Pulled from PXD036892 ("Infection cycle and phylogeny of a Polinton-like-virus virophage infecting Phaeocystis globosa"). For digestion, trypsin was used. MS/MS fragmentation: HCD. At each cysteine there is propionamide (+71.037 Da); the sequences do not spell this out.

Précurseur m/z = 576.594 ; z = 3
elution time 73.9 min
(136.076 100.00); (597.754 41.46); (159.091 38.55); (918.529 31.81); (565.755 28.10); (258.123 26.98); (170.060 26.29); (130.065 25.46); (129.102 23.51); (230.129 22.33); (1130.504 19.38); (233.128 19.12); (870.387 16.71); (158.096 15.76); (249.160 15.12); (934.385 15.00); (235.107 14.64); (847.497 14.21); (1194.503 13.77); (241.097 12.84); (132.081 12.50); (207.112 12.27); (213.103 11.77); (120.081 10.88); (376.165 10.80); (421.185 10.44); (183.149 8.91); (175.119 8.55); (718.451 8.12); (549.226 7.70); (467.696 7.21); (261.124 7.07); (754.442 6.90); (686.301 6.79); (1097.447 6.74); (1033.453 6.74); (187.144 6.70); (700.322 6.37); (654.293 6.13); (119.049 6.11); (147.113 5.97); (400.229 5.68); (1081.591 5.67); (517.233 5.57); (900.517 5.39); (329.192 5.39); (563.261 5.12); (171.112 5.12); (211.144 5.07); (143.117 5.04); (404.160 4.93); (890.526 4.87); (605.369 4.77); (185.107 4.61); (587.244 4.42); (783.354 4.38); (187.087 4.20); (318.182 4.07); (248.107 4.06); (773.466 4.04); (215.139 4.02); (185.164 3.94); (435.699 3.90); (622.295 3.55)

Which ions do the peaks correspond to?
136.076: imm Y | 159.091: imm W | 175.119: y1+ | 183.149: LP-CO internal | 207.112: AY-CO internal | 211.144: LP internal | 230.129: a2+ | 233.128: PY-CO internal | 235.107: AY internal | 258.123: b2+ | 261.124: PY internal | 329.192: y3+ | 400.229: y4+ | 421.185: b3+ | 435.699: y8-CH4SO++ | 467.696: y8++ | 549.226: y9++ | 563.261: y5+ | 565.755: y10-CH4SO++ | 597.754: y10++ | 622.295: y11-CH4SO++ | 654.293: y11++ | 700.322: y6+ | 783.354: y7-CH4SO+ | 870.387: y8-CH4SO+ | 934.385: y8+ | 1033.453: y9-CH4SO+ | 1097.447: y9+ | 1130.504: y10-CH4SO+ | 1194.503: y10+

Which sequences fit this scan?
WAYLPYSM(+15.99)HM(+31.99)AGPR
Certainty: 0.90

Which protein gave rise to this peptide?
Sulphate adenylyltransferase catalytic domain-containing protein (PANT1444_LOCUS11597, A0A7S0EPR6, Phaeocystis antarctica), residues 61 to 74.

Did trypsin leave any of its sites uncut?
No missed cleavages.

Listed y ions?
y1, y3, y4, y5, y6, y8, y9, y10 and y11.

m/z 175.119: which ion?
The identity of the m/z 175.119 peak is y1+: the last residue (R), charge 1+.